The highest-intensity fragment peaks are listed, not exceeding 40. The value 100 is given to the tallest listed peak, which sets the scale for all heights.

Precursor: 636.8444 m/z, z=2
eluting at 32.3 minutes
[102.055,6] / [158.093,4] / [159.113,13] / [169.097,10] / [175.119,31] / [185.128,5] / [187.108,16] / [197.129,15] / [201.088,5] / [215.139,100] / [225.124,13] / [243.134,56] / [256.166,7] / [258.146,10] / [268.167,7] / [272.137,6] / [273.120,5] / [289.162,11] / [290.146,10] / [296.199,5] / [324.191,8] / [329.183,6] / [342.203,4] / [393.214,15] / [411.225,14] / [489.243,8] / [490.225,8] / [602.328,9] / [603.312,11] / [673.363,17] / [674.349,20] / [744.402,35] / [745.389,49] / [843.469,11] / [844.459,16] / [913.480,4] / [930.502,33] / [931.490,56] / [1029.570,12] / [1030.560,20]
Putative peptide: ELVSVAALAEN[Deamidated]R, probability 0.90
Molecular formula: C54H93N15O20; Monoisotopic mass: 1271.6721 Da; Mass error: +1.7 ppm; Explained intensity: 74%; Bonds covered: 9 of 11; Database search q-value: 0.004; From protein: Dihydrofolate reductase HdrA (hdrA, P15093); Location: 2-13; Neutral mass: 1271.674 Da; Residues the ladder does not order: E1-L2, A9-E10
Fragment ions: y1 = 175.119 | y2 = 290.146 | y4 = 490.225 | y5 = 603.312 | y6 = 674.349 | y7 = 745.389 | y8 = 844.459 | y9 = 931.490 | y10 = 1030.560 | b2 = 243.134 | b3 = 342.203 | y1-NH3 = 158.093 | y2-H2O = 272.137 | y2-NH3 = 273.120 | y9-H2O = 913.480 | b2-H2O = 225.124 | b3-H2O = 324.191 | b4-H2O = 411.225 | a1 = 102.055 | a2 = 215.139 | int. VS-CO = 159.113 | int. VS-H2O = 169.097 | int. AL = 185.128 | int. VS = 187.108 | int. AE = 201.088 | int. AAL = 256.166 | int. SVA = 258.146 | int. SVAA = 329.183

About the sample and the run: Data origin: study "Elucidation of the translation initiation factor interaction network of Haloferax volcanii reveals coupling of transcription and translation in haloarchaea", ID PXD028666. The biological source of the sample is Haloferax volcanii. Recorded for this sample: material: cytoplasmic extract, nickel affinity eluate; extract: His6-tag co-affinity isolation, tryptic digest. Protein cleavage by trypsin. Mass spectrometer LTQ Orbitrap Velos, fragmentation HCD.